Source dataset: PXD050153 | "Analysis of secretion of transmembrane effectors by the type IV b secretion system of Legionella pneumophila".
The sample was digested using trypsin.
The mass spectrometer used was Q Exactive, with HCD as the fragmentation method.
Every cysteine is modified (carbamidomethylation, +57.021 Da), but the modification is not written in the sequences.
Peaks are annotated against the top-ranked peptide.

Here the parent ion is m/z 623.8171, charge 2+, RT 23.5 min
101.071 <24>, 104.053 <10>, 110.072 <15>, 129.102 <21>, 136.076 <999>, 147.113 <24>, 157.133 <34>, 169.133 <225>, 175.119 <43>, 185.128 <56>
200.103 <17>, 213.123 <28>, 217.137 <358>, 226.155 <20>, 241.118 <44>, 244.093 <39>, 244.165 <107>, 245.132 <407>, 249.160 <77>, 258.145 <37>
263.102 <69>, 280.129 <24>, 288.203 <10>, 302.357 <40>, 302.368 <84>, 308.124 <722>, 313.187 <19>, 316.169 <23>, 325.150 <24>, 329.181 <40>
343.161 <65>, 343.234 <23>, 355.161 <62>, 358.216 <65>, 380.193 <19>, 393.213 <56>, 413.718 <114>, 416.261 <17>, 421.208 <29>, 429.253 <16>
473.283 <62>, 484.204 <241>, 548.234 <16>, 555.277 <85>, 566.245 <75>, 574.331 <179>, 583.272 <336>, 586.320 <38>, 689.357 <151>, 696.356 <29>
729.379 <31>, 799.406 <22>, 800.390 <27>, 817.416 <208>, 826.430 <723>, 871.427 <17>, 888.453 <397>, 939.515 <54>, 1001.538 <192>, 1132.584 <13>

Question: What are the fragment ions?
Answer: {"y1-H2O": 129.102, "imm Y": 136.076, "y1": 147.113, "internal PE[+14.0157]-CO": 213.123, "y2-H2O": 226.155, "internal PE[+14.0157]": 241.118, "internal NE": 244.093, "y2": 244.165, "a3": 280.129, "b3": 308.124, "internal NEV-H2O": 325.150, "internal NEV": 343.161, "y3": 343.234, "internal PE[+14.0157]N": 355.161, "a4": 393.213, "y7^2": 413.718, "b4": 421.208, "internal PE[+14.0157]NE": 484.204, "internal PE[+14.0157]NEV": 583.272, "y5": 586.320, "y6": 729.379, "y7": 826.430, "y8": 939.515}

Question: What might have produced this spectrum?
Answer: SGYIPE[+14.0157]NEVPK
Confidence: 0.85
Runners-up: other [0.15]